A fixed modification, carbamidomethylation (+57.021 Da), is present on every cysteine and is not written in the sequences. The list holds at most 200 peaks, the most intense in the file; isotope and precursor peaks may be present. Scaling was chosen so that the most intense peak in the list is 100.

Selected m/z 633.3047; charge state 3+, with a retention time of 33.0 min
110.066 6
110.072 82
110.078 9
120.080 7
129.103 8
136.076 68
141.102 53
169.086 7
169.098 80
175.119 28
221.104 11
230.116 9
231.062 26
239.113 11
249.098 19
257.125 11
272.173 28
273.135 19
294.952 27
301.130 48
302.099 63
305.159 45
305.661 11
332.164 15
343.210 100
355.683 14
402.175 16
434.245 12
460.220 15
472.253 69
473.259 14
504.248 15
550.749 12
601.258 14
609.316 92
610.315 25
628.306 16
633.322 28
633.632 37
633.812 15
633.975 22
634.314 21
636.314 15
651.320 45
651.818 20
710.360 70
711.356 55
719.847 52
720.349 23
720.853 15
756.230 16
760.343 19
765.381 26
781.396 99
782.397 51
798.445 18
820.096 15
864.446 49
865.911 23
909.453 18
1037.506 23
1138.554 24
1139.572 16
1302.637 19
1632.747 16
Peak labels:
110.07  imm. H
136.08  imm. Y
141.10  a2
169.10  b2
175.12  y1
221.10  int(TH-18)
230.12  int(TQ)
239.11  int(TH)
257.13  int(QQ)
272.17  y2
273.14  int(HY-28)
301.13  int(HY)
305.16  y5^2
305.66  y5^2 13C
332.16  b3
343.21  y3
355.68  y6^2
460.22  b4
472.25  y4
473.26  y4 13C
550.75  b9-17^2
609.32  y5
610.32  y5 13C
651.32  y11^2
651.82  y11^2 13C
710.36  y6
719.85  y12^2
720.35  y12^2 13C
720.85  y12^2 13C2
760.34  b6
781.40  y7
782.40  y7 13C
909.45  y8
1037.51  y9
1138.55  y10
Proposed sequence: PAYQHYTQQATHEAPR
Estimated confidence: 99%
Modified residues: none | Calculated mass: 1896.8867 Da | Mass error: +2.9 ppm | Share of listed intensity explained: 68% | Bond coverage: 14 of 15 | Protein's organism: Homo sapiens | Stretches of unproven order: P1-A2

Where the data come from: The material is from Homo sapiens. Which fragmentation method? HCD.